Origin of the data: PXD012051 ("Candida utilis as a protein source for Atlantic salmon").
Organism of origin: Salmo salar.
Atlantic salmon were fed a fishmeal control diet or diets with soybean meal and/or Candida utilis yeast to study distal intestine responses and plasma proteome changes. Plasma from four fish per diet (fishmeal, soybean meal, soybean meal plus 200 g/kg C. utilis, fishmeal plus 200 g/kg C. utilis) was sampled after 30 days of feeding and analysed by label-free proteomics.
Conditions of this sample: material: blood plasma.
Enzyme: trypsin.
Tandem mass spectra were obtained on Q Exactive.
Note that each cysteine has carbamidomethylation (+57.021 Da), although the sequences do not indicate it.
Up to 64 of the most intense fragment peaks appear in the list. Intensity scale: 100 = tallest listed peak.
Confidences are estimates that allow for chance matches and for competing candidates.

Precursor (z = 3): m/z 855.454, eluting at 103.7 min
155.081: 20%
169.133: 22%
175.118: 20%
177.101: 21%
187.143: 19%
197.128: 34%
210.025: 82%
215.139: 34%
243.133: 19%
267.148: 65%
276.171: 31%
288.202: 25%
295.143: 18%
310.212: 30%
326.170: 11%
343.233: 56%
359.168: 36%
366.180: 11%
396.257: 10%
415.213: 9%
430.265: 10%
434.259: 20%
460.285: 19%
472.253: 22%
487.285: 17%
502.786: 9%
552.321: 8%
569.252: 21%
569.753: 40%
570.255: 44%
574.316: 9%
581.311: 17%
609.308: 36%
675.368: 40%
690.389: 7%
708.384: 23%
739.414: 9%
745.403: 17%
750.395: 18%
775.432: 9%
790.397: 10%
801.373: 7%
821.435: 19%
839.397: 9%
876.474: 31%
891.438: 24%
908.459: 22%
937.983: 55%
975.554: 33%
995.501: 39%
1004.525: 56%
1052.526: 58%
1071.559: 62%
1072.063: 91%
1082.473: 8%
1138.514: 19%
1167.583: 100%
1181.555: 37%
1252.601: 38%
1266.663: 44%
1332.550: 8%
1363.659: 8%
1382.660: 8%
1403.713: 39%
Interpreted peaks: [(343.23, "y3"), (430.27, "y4"), (487.29, "y5"), (574.32, "y6"), (675.37, "y7"), (790.40, "y8"), (891.44, "y9"), (1004.53, "y10"), (1167.58, "y11"), (1266.66, "y12"), (1403.71, "y13"), (937.98, "y17 2+"), (1071.56, "y20 2+"), (295.14, "b2"), (690.39, "b6"), (750.40, "y14-NH3 2+"), (267.15, "a2"), (359.17, "internal PFN"), (396.26, "internal KPGL"), (472.25, "internal LPFN"), (609.31, "internal PFNLH"), (708.38, "internal PFNLHV"), (1072.06, "y20 2+ 13C")]
Best match: FFKPGLPFNLHVYLTDTSGSPVK [firm, 99%]
Modified residues: none; Formula: C123H182N28O32; Monoisotopic mass: 2563.3475 Da; Explained intensity: 47%; Bonds covered: 14 of 22; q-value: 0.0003; Source protein: Complement C3 (LOC106569365, A0A1S3LZ12); Position in protein: 357-379; Organism: Salmo salar; Observed mass: 2563.340 Da; Residues the ladder does not order: P4-L6, P7-L10, P21-K23
Likely co-fragmented peptide: LTLEAEGSSASSAATVSK, charge 2, m/z 854.93; its peaks: b2 215.14, y4 434.26, y9 821.44, y10 908.46, y11 995.50, y13 1181.56, y14 1252.60